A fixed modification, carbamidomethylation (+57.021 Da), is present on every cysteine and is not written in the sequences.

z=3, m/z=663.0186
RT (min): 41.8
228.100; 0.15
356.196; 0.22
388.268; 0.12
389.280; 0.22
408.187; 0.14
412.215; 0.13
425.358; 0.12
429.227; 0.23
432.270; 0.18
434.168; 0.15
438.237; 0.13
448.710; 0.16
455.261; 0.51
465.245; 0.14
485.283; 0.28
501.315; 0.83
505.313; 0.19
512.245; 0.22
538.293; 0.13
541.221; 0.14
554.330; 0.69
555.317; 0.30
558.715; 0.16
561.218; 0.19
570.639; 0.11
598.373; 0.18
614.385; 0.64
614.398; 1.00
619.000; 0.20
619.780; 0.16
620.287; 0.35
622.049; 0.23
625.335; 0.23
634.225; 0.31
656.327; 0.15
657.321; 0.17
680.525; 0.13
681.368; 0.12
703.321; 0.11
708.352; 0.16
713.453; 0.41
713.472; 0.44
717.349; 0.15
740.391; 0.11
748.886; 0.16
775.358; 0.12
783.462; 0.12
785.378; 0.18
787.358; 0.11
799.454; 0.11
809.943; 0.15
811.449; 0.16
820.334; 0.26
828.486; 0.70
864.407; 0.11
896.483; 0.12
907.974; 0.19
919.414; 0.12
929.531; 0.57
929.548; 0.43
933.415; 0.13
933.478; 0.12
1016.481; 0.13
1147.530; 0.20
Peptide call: NIQVVSGSDGTTDVLNIVR (confidence 0.90)
Mods: none
Elemental formula: C83H143N25O31
Calculated mass: 1986.0382 Da
Mass error: -2.1 ppm
Bond coverage: 8 of 18
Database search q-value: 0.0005
From protein: TonB-dependent receptor (CCNA_03248, A0A0H3CB68)
Position in protein: 668-686
Organism: Caulobacter vibrioides
Measured neutral mass: 1986.034 Da
Ion assignments: 501.32: y4+ | 614.40: y5+ | 713.47: y6+ | 828.49: y7+ | 929.55: y8+ | 356.20: b3+ | 455.26: b4+ | 554.33: b5+ | 708.35: y14-H2O++ | 438.24: b4-NH3+ | 681.37: b7-NH3+

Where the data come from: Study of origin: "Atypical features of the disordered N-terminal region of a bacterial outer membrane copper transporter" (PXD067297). The sample is from Caulobacter vibrioides NA1000. Sample conditions: strain: NA1000; medium: PYE. Peptides were produced with trypsin as the protease. Instrument = timsTOF Pro.